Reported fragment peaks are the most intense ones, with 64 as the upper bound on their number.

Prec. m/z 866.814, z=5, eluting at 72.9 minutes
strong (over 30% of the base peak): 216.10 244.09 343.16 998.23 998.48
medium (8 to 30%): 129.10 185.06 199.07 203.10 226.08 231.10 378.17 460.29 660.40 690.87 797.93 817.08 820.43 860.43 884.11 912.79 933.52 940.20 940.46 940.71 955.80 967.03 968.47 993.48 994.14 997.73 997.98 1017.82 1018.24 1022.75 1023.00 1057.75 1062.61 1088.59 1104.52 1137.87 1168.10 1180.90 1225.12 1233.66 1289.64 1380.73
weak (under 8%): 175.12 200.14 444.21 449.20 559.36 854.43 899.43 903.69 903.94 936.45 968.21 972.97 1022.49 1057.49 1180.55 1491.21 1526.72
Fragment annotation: 175.12 y1+ +R, 460.29 y4+ +ATL, 559.36 y5+ +V, 660.40 y6+ +T, 820.43 y7+ +C[+57.0215], 933.52 y8+ +L, 1233.66 y11+ +GDK, 1380.73 y12+ +F, 690.87 y12++, 797.93 y14++ +TL, 1168.10 y20++, 1225.12 y21++ +N, 817.08 y21+++, 1289.64 y22++ +E, 912.79 y24+++ +SA, 955.80 y25+++ +E, 994.14 y26+++ +D, 1017.82 y27+++ +A, 1137.87 y30+++ +TC[+57.0215]V, 244.09 b2+ +NE, 343.16 b3+ +V, 444.21 b4+ +T, 226.08 b2-H2O+, 216.10 a2+, 200.14 internal-AK, 203.10 internal-TE-CO, 231.10 internal-TE, 378.17 internal-TEF, 449.20 internal-TEFA
Assignment: NEVTEFAKTC[+57.0215]VADESAENC[+57.0215]DKSLHTLFGDKLC[+57.0215]TVATLR, probability 99%
Bonds covered: 20 of 37; Protein match: Albumin (ALB, P02768); Taxon: Homo sapiens; Observed mass: 4329.034 Da

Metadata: Biological source: Homo sapiens. The sample: clinical group: histologically normal; time: fetal; material: gut; extract: basic reversed-phase peptide fractionation; method: basic reversed-phase fractionation, LTQ Orbitrap Elite; fraction: 16. Peptide fragmentation: HCD.